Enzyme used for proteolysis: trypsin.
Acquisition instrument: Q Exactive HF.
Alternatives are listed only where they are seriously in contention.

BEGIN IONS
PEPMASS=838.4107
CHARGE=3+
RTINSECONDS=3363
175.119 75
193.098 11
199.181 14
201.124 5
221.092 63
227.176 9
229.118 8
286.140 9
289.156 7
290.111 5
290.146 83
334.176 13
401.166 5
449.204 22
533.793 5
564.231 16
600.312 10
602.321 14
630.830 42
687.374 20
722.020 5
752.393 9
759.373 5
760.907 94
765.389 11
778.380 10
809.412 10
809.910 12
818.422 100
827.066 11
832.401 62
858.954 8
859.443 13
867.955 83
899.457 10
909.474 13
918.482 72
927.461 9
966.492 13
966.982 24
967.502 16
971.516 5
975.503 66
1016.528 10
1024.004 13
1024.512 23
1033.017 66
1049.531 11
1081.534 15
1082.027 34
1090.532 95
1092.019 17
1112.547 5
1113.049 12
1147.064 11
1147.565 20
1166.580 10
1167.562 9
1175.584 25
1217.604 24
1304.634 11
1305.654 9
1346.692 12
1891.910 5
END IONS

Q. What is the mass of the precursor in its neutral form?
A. Evaluating 3 × (m/z − 1.00728) gives 2512.210 Da.

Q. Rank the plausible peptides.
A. YGLDDNTVDFIGHALALHRDDR
Certainty: secure, 99%
Competing matches: none

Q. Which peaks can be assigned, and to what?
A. 175.12 is y1+ | 193.10 is a2+ | 201.12 is TV internal | 221.09 is b2+ | 229.12 is LD internal | 286.14 is GLD internal | 290.15 is y2+ | 334.18 is b3+ | 401.17 is GLDD internal | 449.20 is b4+ | 533.79 is y9++ | 564.23 is b5+ | 602.32 is y10++ | 630.83 is y11++ | 687.37 is y12++ | 752.39 is y13-NH3++ | 760.91 is y13++ | 809.41 is y14-H2O++ | 809.91 is y14-NH3++ | 818.42 is y14++ | 832.40 is parent-H2O+++ | 858.95 is y15-H2O++ | 859.44 is y15-NH3++ | 867.96 is y15++ | 909.47 is y16-H2O++ | 918.48 is y16++ | 966.49 is y17-H2O++ | 966.98 is y17-NH3++ | 975.50 is y17++ | 1024.00 is y18-H2O++ | 1024.51 is y18-NH3++ | 1033.02 is y18++ | 1081.53 is y19-H2O++ | 1082.03 is y19-H2O++ iso1 | 1090.53 is y19++ | 1112.55 is b20++ | 1113.05 is b20++ iso1 | 1147.06 is y20++ | 1147.57 is y20++ iso1 | 1166.58 is y21-H2O++ | 1175.58 is y21++

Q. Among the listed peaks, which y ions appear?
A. y1, y2, y9, y10, y11, y12, y13, y14, y15, y16, y17, y18, y19, y20 and y21.